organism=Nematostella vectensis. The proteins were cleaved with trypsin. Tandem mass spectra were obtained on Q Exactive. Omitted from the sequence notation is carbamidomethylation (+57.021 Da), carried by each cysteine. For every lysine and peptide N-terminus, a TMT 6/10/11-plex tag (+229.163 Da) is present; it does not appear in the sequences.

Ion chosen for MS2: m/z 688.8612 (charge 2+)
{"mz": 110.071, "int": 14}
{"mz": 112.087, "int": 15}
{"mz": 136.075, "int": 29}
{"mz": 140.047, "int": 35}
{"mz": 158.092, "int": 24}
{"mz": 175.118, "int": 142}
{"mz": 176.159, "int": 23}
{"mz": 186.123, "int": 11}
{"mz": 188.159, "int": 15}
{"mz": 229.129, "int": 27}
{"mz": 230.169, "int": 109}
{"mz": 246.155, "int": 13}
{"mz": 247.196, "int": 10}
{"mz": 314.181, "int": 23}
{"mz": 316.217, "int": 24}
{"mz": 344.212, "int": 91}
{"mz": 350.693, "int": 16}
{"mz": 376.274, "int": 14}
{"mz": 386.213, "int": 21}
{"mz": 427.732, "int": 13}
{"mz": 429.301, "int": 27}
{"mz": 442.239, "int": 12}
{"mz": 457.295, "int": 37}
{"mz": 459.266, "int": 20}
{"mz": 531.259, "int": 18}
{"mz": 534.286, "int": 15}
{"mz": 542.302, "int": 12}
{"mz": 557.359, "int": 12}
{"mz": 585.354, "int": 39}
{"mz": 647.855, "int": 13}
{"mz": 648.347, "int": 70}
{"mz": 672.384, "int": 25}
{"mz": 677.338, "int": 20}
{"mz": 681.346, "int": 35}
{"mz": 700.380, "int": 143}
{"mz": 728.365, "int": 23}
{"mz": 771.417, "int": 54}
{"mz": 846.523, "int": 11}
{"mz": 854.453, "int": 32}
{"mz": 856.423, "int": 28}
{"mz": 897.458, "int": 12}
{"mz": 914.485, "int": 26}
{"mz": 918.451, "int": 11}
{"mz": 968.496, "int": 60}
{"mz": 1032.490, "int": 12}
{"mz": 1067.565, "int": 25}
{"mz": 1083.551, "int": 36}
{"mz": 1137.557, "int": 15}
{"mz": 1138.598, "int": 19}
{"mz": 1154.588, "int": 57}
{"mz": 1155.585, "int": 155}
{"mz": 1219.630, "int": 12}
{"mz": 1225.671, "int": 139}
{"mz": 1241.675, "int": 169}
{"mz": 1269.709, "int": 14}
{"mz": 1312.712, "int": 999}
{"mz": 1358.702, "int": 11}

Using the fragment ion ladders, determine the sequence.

The neutral mass is 1375.708 Da for the 2+ precursor at m/z 688.8612.

y ladder, starting at 19.018 for water plus a proton, read from the C-terminus:
y1 175.118: +156.100 = R
y2 246.155: +71.037 = A
y4 459.266: +213.111 = a gap that could be G + R, or N + V
y6 677.338: +218.072 = a gap that could be A + M(+15.99), or M + S
Going from the last y ion to the whole peptide (MH+): 699.38 = an unread stretch

For the b series, read from the N-terminus and start from a proton (1.007):
b1 344.212: +343.205 = N with the terminal +229.16
b2 457.295: +113.083 = L/I
b3 585.354: +128.059 = Q
b4 700.380: +115.026 = D
b5 771.417: +71.037 = A
b6 918.451: +147.034 = M(+15.99)
b7 1032.490: +114.039 = N
(MH+ - H2O) less the final b ion: 326.21 = an unread stretch

Between the cleavages of b 1032.490 and y 246.155, by the precursor mass: 99.08 = V

Calculated mass 1375.708 Da; matched peptide NLQDAM[Oxidation]NVAR. The masses do not tell L from I, so that choice is not read from the ladders.

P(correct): 99%
Explained peaks:
b4 700.38
y1 175.12
intact tag 230.17
b1 344.21
b7-64 968.50
b5 771.42
b3 585.35
b2 457.30
b6-64 854.45
y8-64 856.42
y2-17 229.13
a2 429.30
a4 672.38
b8-64 1067.57
y1-17 158.09
a1 316.22
y7-64 728.37
y4 459.27
y6 677.34
b9-64 1138.60
imm R-17 112.09
y2 246.16
y5-64 542.30
a3 557.36
b7 1032.49
y4-17 442.24
b6 918.45